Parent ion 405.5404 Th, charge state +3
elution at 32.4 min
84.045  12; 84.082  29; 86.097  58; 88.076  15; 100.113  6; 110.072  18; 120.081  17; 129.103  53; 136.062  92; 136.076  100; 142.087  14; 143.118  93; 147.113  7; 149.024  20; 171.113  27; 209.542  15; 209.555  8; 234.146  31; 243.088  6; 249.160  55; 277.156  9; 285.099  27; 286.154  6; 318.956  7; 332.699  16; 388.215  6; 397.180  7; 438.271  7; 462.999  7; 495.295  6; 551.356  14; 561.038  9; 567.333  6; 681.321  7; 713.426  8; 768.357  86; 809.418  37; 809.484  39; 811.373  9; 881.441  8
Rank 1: AVYLSTCKDSK
Estimated confidence: 99%
Runners-up: none
Error: -1.6 ppm; Bond coverage: 6 of 10; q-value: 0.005; Precursor neutral mass: 1213.599 Da; Residues the ladder does not order: A1-V2, T6-D9
Matched peaks:
84.082 immonium K-NH3
86.097 immonium L/I
129.103 y1-H2O
136.076 immonium Y
143.118 a2
147.113 y1
171.113 b2
234.146 y2
249.160 internal YL-CO
277.156 internal YL
681.321 y6
768.357 y7
881.441 y8

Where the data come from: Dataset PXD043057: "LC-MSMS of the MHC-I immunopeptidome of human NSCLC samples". Species sampled: Homo sapiens. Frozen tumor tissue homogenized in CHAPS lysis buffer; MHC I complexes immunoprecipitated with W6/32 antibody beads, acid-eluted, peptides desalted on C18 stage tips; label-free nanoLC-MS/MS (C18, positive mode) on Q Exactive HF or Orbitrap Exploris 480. Experimental condition: material: lung tumor tissue; clinical group: non-small cell lung carcinoma; extract: MHC class I immunoprecipitation (W6/32), eluted peptides. A protease was not used on the sample before the peptides were measured.